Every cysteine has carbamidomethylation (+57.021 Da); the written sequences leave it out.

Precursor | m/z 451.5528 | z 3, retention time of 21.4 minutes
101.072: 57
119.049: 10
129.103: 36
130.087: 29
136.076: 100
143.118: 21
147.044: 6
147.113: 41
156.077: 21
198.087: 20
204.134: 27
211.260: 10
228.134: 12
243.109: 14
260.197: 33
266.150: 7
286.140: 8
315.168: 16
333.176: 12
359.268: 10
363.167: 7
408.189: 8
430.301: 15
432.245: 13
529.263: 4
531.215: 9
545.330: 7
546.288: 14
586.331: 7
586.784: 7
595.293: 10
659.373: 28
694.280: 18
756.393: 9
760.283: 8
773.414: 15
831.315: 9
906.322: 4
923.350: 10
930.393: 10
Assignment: YGRDSDNDAVIK
Estimated confidence: 0.99
Mods: none; Formula: C56H89N17O22; Calculated mass: 1351.6368 Da; Cleavages seen: 7 of 11; Species: Clostridioides difficile
Fragment matches:
m/z 129.103: y1-H2O
m/z 130.087: y1-NH3
m/z 136.076: immonium Y
m/z 147.113: y1
m/z 260.197: y2
m/z 286.140: DAV internal
m/z 359.268: y3
m/z 430.301: y4
m/z 545.330: y5
m/z 586.784: y11-NH3^2+
m/z 595.293: y11^2+
m/z 659.373: y6
m/z 694.280: b6
m/z 756.393: y7-H2O
m/z 906.322: b8-NH3
m/z 923.350: b8

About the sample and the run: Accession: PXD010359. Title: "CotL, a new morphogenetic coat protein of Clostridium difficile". Biological source: Clostridioides difficile 630. The study characterises CotL, a spore coat protein of Clostridioides difficile needed for assembly of the spore coat and exosporium. Shotgun proteomics of purified spores was used to identify spore proteins. Only one run, from strain 630 spores, is deposited here. The sample: strain: 630; material: spores; extract: total spore proteins, urea 8 M. Digestion: trypsin. Acquisition: HCD on Q Exactive HF.